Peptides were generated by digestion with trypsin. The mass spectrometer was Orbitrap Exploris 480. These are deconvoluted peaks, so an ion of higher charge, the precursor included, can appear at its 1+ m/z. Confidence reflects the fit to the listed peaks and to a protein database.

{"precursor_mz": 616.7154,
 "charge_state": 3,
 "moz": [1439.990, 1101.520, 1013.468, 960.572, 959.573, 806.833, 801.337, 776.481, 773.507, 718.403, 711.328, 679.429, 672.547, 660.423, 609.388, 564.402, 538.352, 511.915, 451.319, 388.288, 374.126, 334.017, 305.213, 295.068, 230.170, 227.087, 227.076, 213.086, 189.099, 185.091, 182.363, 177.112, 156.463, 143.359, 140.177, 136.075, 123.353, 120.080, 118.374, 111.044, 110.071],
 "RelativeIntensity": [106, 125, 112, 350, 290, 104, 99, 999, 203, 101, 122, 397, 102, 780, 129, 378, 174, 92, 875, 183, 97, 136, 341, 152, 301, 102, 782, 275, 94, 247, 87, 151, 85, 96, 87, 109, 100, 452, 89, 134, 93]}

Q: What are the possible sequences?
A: (tmtpro)-ILEIEGLPDLK(tmtpro)
Est. probability: 99%

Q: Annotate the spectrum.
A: int(PD-CO) = 185.091; int(PD) = 213.086; whole tag = 305.213; y(1) = 451.319; y(2) = 564.402; b(3) = 660.423; y(3) = 679.429; b(4) = 773.507; y(4) = 776.481; b(6) = 959.573; b(6) isotope = 960.572

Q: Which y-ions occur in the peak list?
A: y1, y2, y3 and y4.

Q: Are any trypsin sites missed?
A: No site was missed.

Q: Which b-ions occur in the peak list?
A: b3, b4 and b6.